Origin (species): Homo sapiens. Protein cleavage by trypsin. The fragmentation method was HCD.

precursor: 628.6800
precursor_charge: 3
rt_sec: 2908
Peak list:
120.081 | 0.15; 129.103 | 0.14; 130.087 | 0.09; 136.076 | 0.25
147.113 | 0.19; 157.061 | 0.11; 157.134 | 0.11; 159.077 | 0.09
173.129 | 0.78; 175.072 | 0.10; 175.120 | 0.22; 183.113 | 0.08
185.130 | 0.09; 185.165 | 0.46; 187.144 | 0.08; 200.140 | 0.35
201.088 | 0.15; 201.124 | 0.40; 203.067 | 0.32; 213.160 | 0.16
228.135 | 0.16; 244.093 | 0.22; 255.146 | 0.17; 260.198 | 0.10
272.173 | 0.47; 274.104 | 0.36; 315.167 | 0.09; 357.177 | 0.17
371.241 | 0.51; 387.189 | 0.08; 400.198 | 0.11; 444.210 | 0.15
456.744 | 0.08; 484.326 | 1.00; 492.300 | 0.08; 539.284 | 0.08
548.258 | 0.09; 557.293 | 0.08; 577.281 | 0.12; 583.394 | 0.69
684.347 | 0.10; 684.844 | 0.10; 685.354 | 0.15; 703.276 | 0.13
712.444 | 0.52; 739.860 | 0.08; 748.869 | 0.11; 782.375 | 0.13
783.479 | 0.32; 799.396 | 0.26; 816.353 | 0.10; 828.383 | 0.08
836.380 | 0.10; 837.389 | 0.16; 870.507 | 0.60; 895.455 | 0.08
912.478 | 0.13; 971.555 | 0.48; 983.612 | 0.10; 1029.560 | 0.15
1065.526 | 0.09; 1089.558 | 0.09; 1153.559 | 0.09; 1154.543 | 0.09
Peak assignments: 175.120 [y1 +R]; 272.173 [y2 +P]; 371.241 [y3 +V]; 484.326 [y4 +I]; 583.394 [y5 +V]; 712.444 [y6 +E]; 783.479 [y7 +A]; 870.507 [y8 +S]; 971.555 [y9 +T]; 201.124 [b2 +TV]; 315.167 [b3 +N]; 444.210 [b4 +E]; 557.293 [b5 +L]; 685.354 [b6 +Q]; 799.396 [b7 +N]; 912.478 [b8 +L]; 255.146 [y2-NH3]; 183.113 [b2-H2O]; 539.284 [b5-H2O]; 782.375 [b7-NH3]; 895.455 [b8-NH3]; 173.129 [a2]; 159.077 [internal SA]; 185.165 [internal VI-CO]; 200.140 [internal NL-CO]; 201.088 [internal AE]; 213.160 [internal VI]; 228.135 [internal NL]; 244.093 [internal NE]; 357.177 [internal NEL]; 387.189 [internal SAEV]
Peptide matches: {"TVNELQNLTSAEVIVPR isolated at M+1": "90%"}
Theoretical neutral mass: 1882.0160 Da; Matched intensity: 69%; Observed mass: 1883.018 Da (M+1 peak)